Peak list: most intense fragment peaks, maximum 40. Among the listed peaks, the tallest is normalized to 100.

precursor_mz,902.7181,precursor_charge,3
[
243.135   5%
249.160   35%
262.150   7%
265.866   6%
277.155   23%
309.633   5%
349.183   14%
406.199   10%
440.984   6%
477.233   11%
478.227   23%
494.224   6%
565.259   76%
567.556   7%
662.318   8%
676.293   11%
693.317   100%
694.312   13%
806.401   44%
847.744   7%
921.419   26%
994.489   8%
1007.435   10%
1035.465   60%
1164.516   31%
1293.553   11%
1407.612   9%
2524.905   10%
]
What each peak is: 262.150: y2; 349.183: y3; 478.227: y4; 565.259: y5; 693.317: y6; 806.401: y7; 921.419: y8; 1035.465: y9; 1164.516: y10; 1293.553: y11; 1407.612: y12; 277.155: b2; 406.199: b3; 477.233: b4; 662.318: b6; 1007.435: b9; 676.293: y6-NH3; 249.160: a2; 243.135: int. LE
Plausible peptides: {"YLEAANSEEEYNEENDIQSESSR": "99%"}
Modifications: none
Elemental formula: C110H164N30O50
Calculated mass: 2705.1213 Da
Matched intensity: 88%
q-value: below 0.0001
Measured neutral mass: 2705.132 Da
Order not shown by the fragments: Y1-L2, A5-N6, S7-E9, E10-Y11, S22-R23

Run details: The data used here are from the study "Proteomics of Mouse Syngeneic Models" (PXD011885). The specimen is from Mus musculus. Sample details: strain: LLCsr; tumor type: lung cancer; extract: membrane-enriched fraction. The digestion used trypsin. Measured on Q Exactive (HCD).